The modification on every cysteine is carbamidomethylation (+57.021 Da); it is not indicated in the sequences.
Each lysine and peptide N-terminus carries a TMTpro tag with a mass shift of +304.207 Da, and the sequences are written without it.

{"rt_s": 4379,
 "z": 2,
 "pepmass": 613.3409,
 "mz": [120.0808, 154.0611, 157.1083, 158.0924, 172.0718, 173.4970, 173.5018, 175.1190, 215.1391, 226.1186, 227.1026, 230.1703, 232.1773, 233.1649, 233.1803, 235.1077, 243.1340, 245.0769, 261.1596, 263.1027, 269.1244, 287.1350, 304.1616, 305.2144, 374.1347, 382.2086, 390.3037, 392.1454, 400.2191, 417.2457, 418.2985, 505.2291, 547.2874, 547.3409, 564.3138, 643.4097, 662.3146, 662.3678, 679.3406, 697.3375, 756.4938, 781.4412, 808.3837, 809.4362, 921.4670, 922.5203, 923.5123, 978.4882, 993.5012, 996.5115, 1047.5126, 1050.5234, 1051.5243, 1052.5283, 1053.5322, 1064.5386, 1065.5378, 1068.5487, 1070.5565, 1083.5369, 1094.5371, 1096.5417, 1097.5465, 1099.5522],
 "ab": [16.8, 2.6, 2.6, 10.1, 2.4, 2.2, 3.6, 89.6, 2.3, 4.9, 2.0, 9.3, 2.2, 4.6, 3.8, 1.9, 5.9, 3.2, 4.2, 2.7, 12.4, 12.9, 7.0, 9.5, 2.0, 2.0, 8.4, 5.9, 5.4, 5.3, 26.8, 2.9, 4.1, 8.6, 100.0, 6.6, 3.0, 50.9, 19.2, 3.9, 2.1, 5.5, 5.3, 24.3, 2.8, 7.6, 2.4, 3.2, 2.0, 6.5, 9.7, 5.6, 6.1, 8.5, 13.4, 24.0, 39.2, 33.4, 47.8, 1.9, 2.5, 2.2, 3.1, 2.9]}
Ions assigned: 175.12 [y1 +R], 304.16 [y2 +E], 417.25 [y3 +L], 564.31 [y4 +F], 679.34 [y5 +D], 808.38 [y6 +E], 418.30 [b1 +I], 547.34 [b2 +E], 662.37 [b3 +D], 809.44 [b4 +F], 922.52 [b5 +L], 157.11 [y1-H2O], 158.09 [y1-NH3], 287.14 [y2-NH3], 400.22 [y3-NH3], 547.29 [y4-NH3], 662.31 [y5-NH3], 390.30 [a1], 781.44 [a4], 215.14 [internal LE-CO], 233.16 [internal FL-CO], 235.11 [internal DF-CO], 243.13 [internal LE], 245.08 [internal ED], 261.16 [internal FL], 263.10 [internal DF], 374.13 [internal EDF-H2O], 392.15 [internal EDF], 505.23 [internal EDFL], 120.08 [imm. F], 305.21 [cleaved tag]
First choice: IEDFLER (prob. 0.99)
Precursor error: -0.2 ppm | Matched intensity: 62% | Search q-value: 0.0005 | Precursor neutral mass: 1224.667 Da | Order not fixed by the main ion series: none

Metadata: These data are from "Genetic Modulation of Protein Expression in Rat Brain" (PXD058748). Material from Rattus norvegicus was analysed. Conditions of this sample: material: whole brain. Digestion of the proteins employed trypsin. Peptides were fragmented with HCD and the spectra were recorded on Orbitrap Fusion.